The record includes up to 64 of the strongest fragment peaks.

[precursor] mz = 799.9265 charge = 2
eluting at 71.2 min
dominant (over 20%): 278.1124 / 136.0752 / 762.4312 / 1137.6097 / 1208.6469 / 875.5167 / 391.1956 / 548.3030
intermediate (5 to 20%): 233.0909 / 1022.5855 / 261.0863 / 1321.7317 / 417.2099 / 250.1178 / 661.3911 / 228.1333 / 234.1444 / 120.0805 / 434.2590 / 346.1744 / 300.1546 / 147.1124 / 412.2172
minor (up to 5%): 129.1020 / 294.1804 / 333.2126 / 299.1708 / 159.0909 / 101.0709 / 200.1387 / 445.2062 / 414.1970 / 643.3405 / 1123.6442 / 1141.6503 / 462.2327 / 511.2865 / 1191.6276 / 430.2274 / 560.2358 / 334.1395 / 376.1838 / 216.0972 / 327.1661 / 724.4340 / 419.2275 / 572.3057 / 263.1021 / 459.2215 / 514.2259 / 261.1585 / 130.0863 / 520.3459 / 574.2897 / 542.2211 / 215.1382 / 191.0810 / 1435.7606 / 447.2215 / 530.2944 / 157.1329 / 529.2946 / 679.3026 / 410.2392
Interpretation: YNLADFITINTVSK, 99%
Formula: C73H115N17O23
Theoretical neutral mass: 1597.8352 Da
Explained intensity: 82%
Bond coverage: 12 of 13
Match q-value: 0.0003
Protein: Homogentisate 1,2-dioxygenase (LOC116303950, A0A6P8IQS8)
Protein positions: 273-286
Observed mass: 1597.838 Da
Annotated peaks:
m/z 147.1124: y1
m/z 234.1444: y2
m/z 333.2126: y3
m/z 434.2590: y4
m/z 548.3030: y5
m/z 661.3911: y6
m/z 762.4312: y7
m/z 875.5167: y8
m/z 1022.5855: y9
m/z 1137.6097: y10
m/z 1208.6469: y11
m/z 1321.7317: y12
m/z 278.1124: b2
m/z 391.1956: b3
m/z 462.2327: b4
m/z 129.1020: y1-H2O
m/z 130.0863: y1-NH3
m/z 530.2944: y5-H2O
m/z 1191.6276: y11-NH3
m/z 261.0863: b2-NH3
m/z 445.2062: b4-NH3
m/z 560.2358: b5-NH3
m/z 250.1178: a2
m/z 200.1387: int(NL-CO)
m/z 215.1382: int(IT)
m/z 216.0972: int(NT)
m/z 228.1333: int(NL)
m/z 261.1585: int(FI)
m/z 263.1021: int(DF)
m/z 299.1708: int(NLA)
m/z 300.1546: int(LAD)
m/z 334.1395: int(ADF)
m/z 376.1838: int(DFI)
m/z 414.1970: int(NLAD)
m/z 430.2274: int(TINT)
m/z 447.2215: int(LADF)
m/z 120.0805: imm(F)
m/z 136.0752: imm(Y)

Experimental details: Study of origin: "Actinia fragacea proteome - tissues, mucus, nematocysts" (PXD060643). The sample comes from Actinia fragacea. Experimental condition: extract: SDT buffer protein extract, trypsin digest. The digestion used trypsin. Data were collected on Q Exactive HF.